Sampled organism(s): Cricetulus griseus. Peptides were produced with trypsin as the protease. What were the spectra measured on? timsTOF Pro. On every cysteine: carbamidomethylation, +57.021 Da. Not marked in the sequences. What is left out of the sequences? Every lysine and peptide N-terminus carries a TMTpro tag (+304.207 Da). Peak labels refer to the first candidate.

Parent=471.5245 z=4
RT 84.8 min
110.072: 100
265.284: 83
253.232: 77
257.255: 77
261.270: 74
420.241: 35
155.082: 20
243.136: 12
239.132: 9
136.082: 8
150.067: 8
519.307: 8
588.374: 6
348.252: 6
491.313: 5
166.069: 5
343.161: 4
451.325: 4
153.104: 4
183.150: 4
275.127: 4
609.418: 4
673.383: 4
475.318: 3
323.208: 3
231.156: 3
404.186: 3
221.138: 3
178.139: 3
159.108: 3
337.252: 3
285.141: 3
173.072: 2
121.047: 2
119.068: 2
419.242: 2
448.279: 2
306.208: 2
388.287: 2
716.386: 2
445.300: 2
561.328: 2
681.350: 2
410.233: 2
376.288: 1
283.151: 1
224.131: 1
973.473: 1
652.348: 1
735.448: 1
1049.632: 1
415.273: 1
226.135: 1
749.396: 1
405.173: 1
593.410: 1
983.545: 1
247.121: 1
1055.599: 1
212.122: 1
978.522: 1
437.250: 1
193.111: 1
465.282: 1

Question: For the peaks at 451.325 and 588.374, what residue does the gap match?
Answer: The spacing comes out at 137.049. That corresponds to histidine (H), residue mass 137.059.

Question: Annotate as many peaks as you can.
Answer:
- immonium H, 110.072
- b1, 420.241
- b2, 519.307
- y2, 588.374
- a2, 491.313
- y1, 451.325
- b4, 673.383
- y3, 735.448

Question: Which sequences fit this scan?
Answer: DVPGAGPLHFHK
Est. probability: 0.99

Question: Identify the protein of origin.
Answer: ATP-binding cassette sub-family B member 6 (Abcb6, A0A8C2MSI1), residues 576 to 587.

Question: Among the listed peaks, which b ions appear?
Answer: b1, b2 and b4.

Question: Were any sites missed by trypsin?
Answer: None were missed.

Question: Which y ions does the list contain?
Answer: y1, y2 and y3.